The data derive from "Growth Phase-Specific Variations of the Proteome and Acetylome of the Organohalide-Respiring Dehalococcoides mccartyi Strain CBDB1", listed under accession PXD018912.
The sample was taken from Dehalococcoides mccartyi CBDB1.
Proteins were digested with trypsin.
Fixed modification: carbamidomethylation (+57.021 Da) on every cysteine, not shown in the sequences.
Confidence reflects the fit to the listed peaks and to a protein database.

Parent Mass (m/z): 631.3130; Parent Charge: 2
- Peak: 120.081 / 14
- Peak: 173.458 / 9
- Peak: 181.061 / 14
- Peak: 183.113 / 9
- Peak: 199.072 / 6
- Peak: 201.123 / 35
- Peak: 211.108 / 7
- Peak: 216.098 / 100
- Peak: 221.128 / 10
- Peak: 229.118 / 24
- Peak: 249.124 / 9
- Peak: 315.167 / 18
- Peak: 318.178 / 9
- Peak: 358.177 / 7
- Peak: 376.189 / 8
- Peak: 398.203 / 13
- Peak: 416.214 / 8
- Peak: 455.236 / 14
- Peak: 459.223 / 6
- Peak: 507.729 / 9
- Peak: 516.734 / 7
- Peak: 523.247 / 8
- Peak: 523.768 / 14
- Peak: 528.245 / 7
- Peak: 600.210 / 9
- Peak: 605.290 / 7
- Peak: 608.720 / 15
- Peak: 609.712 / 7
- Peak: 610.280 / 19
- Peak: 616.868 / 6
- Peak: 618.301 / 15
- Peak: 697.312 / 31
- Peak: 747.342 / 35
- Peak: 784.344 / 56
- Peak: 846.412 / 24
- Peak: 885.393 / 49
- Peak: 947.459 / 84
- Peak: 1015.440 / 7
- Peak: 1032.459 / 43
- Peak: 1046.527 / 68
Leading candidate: SQVTVEYHNGK (prob. 99%)
Monoisotopic mass: 1260.6099 Da
Precursor mass error: +1.3 ppm
Explained intensity: 57%
Bond coverage: 7 of 10
Protein match: S-adenosylmethionine synthase (metK, Q3ZZN7)
Protein positions: 183-193
Precursor neutral mass: 1260.611 Da
Order not fixed by the main ion series: S1-Q2, N9-K11
Peaks accounted for: 318.18: y3 | 455.24: y4 | 618.30: y5 | 747.34: y6 | 846.41: y7 | 947.46: y8 | 1046.53: y9 | 523.77: y9²⁺ | 216.10: b2 | 315.17: b3 | 416.21: b4 | 199.07: b2-NH3 | 398.20: b4-H2O | 183.11: internal VT-H2O | 201.12: internal VT | 211.11: internal VE-H2O | 229.12: internal VE